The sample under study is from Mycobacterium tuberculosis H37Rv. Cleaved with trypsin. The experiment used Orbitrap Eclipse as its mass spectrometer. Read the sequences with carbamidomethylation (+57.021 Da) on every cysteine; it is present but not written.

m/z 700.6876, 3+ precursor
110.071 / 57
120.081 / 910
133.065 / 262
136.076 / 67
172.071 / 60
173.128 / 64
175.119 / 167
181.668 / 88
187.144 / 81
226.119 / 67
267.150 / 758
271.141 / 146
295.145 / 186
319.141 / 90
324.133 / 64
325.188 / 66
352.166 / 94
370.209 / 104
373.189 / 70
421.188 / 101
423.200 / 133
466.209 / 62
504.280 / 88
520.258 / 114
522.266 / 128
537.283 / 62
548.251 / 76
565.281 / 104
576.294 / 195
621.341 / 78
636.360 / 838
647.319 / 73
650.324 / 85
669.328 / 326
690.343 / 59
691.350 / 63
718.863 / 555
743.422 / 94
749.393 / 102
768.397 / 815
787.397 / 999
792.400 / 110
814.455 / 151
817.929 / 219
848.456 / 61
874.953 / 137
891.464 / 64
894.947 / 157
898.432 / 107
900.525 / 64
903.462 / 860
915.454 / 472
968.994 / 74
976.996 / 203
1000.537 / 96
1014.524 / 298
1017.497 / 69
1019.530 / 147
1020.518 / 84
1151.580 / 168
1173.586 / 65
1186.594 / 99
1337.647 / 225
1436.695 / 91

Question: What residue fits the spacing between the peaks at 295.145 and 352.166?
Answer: They sit 57.021 apart, and that matches glycine (G) (residue mass 57.021).

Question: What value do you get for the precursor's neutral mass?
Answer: First m/z − 1.00728, then × 3: 2099.041 Da.

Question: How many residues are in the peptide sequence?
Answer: Its length is 19 residues.

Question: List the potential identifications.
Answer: FFGNVVVGEHVQPGELSER
ID confidence: almost certain, 99%

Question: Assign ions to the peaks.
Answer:
- y1, 175.119
- y4, 504.280
- y6, 690.343
- y7, 787.397
- y8, 915.454
- y9, 1014.524
- y10, 1151.580
- y10(2+), 576.294
- y12, 1337.647
- y12(2+), 669.328
- y13(2+), 718.863
- y14(2+), 768.397
- y15(2+), 817.929
- y16(2+), 874.953
- y17(2+), 903.462
- y18(2+), 976.996
- b2, 295.145
- b3, 352.166
- b4, 466.209
- b5, 565.281
- y8-NH3, 898.432
- y17-NH3(2+), 894.947
- b5-NH3, 548.251
- b6-NH3, 647.319
- a2, 267.150
- a5, 537.283
- internal-GN, 172.071
- internal-QP, 226.119
- internal-GNV, 271.141
- internal-FGN, 319.141
- internal-GEH, 324.133
- internal-VQP, 325.188
- internal-GNVV, 370.209
- internal-VGEH, 423.200
- imm H, 110.071
- imm F, 120.081
Further peaks fit a co-eluting peptide: TLDAWAANLQAAR (2+), giving y7 743.422, y8 814.455, y9 1000.537, y11 1186.594